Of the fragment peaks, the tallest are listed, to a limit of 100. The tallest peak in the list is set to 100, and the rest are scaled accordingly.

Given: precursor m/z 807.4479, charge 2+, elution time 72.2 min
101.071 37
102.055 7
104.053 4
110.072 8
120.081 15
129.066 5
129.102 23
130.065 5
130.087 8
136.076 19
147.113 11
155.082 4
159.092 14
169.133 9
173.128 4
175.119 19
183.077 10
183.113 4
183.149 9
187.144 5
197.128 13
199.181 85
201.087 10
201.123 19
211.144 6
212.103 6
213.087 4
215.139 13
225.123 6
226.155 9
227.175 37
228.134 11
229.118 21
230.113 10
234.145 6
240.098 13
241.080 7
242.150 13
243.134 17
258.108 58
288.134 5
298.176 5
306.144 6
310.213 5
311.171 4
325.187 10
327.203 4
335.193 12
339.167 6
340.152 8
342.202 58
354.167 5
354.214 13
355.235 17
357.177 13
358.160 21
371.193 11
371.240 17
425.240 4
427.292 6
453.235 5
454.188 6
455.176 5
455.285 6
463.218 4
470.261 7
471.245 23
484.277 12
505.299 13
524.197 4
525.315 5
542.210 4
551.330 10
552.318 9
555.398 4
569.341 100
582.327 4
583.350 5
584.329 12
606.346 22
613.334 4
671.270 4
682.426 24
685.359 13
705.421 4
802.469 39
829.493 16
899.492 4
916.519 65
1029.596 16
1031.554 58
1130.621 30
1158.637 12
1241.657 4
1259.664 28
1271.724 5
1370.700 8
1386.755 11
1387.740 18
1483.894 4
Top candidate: LLQEVDSFIPTPVR, probability 99%
Share of listed intensity explained: 59%; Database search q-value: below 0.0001; Observed mass: 1612.881 Da; Order not shown by the fragments: P10-T11, P12-V13
Assignments: [(101.071, "imm(Q)"), (102.055, "imm(E)"), (120.081, "imm(F)"), (169.133, "PV-CO internal"), (175.119, "y1"), (183.149, "IP-CO internal"), (197.128, "PV internal"), (199.181, "a2"), (201.123, "EV-CO internal"), (211.144, "IP internal"), (227.175, "b2"), (229.118, "EV internal"), (230.113, "QE-CO internal"), (240.098, "QE-H2O internal"), (242.150, "LQ internal"), (258.108, "QE internal"), (298.176, "TPV internal"), (339.167, "QEV-H2O internal"), (354.214, "y3-NH3"), (355.235, "b3"), (357.177, "QEV internal"), (371.193, "LQE internal"), (371.240, "y3"), (463.218, "DSFI internal"), (470.261, "LQEV internal"), (484.277, "b4"), (551.330, "y5-H2O"), (552.318, "y5-NH3"), (569.341, "y5"), (583.350, "b5"), (682.426, "y6"), (685.359, "y12-H2O^2+"), (829.493, "y7"), (899.492, "y8-NH3"), (916.519, "y8"), (1031.554, "y9"), (1130.621, "y10"), (1241.657, "y11-H2O"), (1259.664, "y11"), (1370.700, "y12-NH3")]

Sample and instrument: The sample originates from Drosophila melanogaster. The digesting enzyme was trypsin. Setup: Q Exactive, HCD.